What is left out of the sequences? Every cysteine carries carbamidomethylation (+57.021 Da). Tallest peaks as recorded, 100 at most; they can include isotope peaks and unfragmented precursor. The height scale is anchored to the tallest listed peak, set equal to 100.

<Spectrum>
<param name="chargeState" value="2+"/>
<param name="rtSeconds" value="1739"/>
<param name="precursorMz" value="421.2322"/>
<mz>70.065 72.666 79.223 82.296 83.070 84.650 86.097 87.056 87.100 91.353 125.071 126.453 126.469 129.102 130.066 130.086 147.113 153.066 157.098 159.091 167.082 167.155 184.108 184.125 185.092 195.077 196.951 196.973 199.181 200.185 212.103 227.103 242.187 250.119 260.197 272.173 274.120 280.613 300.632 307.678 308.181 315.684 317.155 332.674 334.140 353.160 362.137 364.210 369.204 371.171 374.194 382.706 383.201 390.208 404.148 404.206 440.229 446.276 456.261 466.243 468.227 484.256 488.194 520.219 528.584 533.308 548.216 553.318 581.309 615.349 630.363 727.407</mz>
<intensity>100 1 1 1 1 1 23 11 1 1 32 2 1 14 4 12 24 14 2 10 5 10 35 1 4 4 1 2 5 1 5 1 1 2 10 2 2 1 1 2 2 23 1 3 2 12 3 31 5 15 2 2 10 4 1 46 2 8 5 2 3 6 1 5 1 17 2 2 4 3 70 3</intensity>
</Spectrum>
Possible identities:
  NPPSWLK | secure
Mass error: +0.5 ppm | Matched intensity: 70% | Backbone bonds with an ion: 6 of 6 | Protein: Small ribosomal subunit protein uS15 N-terminal domain-containing protein (SMACR_00420, A0A8S8ZUF8) | Protein positions: 21-27 | Species: Sordaria macrospora | Observed mass: 840.450 Da | Residues the ladder does not order: none
Fragment ions:
70.065,Imm-P
86.097,Imm-L/I
87.056,a1
87.100,Imm-L/I 13C
129.102,y1-H2O
130.086,y1-NH3
147.113,y1
157.098,int(PS-CO)
159.091,Imm-W
167.082,int(PS-H2O)
184.108,a2
185.092,int(PS)
195.077,b2-NH3
212.103,b2
242.187,y2-H2O
260.197,y2
274.120,int(SW)
315.684,y5^2
353.160,int(PSW-H2O)
364.210,y6^2
371.171,int(PSW)
446.276,y3
468.227,int(PPSW)
484.256,int(PSWL)
533.308,y4
581.309,int(PPSWL)
630.363,y5
727.407,y6

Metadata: Biological source: Sordaria macrospora. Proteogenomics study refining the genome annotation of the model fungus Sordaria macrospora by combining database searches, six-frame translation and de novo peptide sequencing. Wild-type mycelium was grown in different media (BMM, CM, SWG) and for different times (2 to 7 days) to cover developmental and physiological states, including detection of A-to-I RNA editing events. For digestion, trypsin was used.